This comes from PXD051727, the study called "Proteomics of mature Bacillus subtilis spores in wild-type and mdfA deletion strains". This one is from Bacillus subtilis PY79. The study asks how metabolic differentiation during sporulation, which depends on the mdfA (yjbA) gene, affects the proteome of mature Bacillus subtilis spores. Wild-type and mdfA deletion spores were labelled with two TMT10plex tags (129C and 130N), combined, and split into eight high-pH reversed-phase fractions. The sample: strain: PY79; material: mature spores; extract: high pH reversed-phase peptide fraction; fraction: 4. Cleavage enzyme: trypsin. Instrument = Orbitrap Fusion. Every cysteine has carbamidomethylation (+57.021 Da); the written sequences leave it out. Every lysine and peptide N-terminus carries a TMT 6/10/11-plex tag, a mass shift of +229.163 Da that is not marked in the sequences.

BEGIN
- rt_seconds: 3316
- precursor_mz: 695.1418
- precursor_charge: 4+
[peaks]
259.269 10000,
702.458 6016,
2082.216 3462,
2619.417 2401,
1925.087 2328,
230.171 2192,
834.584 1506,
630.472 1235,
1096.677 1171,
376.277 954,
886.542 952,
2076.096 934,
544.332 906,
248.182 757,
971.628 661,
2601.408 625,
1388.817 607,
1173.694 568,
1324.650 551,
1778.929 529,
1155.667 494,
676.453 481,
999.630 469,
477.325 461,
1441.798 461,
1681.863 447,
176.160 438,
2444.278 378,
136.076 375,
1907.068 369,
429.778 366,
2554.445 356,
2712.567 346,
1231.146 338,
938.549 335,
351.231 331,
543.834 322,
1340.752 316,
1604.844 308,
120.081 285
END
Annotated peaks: 120.081 imm. F, 136.076 imm. Y, 230.171 cleaved tag, 376.277 y1, 477.325 y2, 543.834 b6^2+, 702.458 b2, 834.584 y3, 886.542 b4, 971.628 a5, 999.630 b5, 1096.677 y5, 1173.694 b7, 1340.752 y7, 1441.798 y8, 1681.863 b11, 1778.929 y11, 2076.096 y14
Match: KDPSISSYTEDFDKTK
Confidence: 99%
Competing matches: none
Chemical formula: C113[13C]16H205N23[15N]4O39
Calculated monoisotopic mass: 2776.5306 Da
Precursor error: +2.7 ppm
Explained intensity: 40%
Source protein: Poly(glycerol-phosphate) alpha-glucosyltransferase (tagE, P13484)
Residues: 539-554
Organism: Bacillus subtilis
Order not fixed by the main ion series: K1-D2, P3-S4, E10-D11, F12-D13